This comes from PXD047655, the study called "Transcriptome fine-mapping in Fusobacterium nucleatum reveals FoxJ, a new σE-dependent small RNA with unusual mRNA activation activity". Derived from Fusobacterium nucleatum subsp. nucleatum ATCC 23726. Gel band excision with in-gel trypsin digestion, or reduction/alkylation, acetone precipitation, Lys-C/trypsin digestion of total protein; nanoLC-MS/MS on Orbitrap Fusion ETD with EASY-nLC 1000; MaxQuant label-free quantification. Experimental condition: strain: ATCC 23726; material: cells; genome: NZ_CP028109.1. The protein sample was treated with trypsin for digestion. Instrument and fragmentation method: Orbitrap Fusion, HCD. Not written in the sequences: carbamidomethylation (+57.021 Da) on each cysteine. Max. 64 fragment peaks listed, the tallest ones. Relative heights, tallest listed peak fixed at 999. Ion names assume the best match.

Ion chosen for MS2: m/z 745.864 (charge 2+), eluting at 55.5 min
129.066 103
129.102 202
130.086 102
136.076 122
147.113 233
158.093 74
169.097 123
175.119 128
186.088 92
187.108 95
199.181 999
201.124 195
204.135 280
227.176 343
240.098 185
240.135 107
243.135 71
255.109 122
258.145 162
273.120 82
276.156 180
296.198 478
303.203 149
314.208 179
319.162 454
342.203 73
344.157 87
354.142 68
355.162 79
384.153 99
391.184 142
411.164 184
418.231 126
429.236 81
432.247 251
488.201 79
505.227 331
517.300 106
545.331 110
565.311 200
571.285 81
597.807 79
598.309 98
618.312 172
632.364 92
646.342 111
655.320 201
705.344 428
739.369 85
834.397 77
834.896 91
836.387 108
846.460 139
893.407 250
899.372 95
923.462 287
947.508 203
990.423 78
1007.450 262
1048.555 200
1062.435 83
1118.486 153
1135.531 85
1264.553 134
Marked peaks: 129.102 [y1-H2O+], 130.086 [y1-NH3+], 147.113 [y1+], 199.181 [a2+], 227.176 [b2+], 258.145 [y2-H2O+], 276.156 [y2+], 391.184 [y3+], 488.201 [y4-NH3+], 505.227 [y4+], 618.312 [y5+], 705.344 [y6+], 836.387 [y7+], 893.407 [y8+], 990.423 [y9-NH3+], 1007.450 [y9+], 1118.486 [y10-NH3+], 1264.553 [y11+]
Plausible peptides:
1. LIEQNGMSLNDEK	0.99
Mods: none
Cleavages seen: 10 of 12
Protein match: Tyrosine--tRNA ligase (tyrS, Q8RH57)
Protein positions: 365-377
Taxon: Fusobacterium nucleatum
Observed mass: 1489.713 Da
Order taken from the database: E3-Q4